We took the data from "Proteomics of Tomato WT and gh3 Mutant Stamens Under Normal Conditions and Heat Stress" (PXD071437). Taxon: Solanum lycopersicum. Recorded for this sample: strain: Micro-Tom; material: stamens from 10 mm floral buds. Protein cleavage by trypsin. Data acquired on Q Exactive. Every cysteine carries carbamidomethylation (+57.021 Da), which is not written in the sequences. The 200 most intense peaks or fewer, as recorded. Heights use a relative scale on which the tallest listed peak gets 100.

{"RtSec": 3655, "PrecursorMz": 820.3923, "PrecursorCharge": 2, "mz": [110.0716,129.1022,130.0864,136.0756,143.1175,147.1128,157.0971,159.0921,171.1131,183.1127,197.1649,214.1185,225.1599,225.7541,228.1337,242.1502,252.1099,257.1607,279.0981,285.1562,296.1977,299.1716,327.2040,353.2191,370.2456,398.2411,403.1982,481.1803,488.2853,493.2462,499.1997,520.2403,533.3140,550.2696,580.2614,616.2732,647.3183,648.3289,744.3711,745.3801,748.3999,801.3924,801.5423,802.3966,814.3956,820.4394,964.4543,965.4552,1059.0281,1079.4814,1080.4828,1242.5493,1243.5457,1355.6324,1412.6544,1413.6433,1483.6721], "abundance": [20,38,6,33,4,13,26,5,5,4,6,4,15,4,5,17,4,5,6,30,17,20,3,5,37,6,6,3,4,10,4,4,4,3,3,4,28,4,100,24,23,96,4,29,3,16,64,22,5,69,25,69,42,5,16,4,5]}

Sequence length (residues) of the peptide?
16 residues in total.

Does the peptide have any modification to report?
None.

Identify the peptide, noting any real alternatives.
GVAGLYDYGPPGCSVK (0.99)

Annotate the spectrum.
- y7, 744.3711
- y8, 801.3924
- y11, 1242.5493
- y10, 1079.4814
- y9, 964.4543
- y11 isotope, 1243.5457
- a2, 129.1022
- a5, 370.2456
- immonium Y, 136.0756
- b4, 285.1562
- y8 isotope, 802.3966
- y6, 647.3183
- b2, 157.0971
- y10 isotope, 1080.4828
- y7 isotope, 745.3801
- y9 isotope, 965.4552
- int(AGL), 242.1502
- y13, 1412.6544
- y1, 147.1128
- y4, 493.2462
- b5, 398.2411
- y1-NH3, 130.0864
- int(YD), 279.0981
- a4, 257.1607
- b3, 228.1337
- y12, 1355.6324
- int(VA), 171.1131
- int(VA-CO), 143.1175
- int(PPGCS), 499.1997
- y5, 550.2696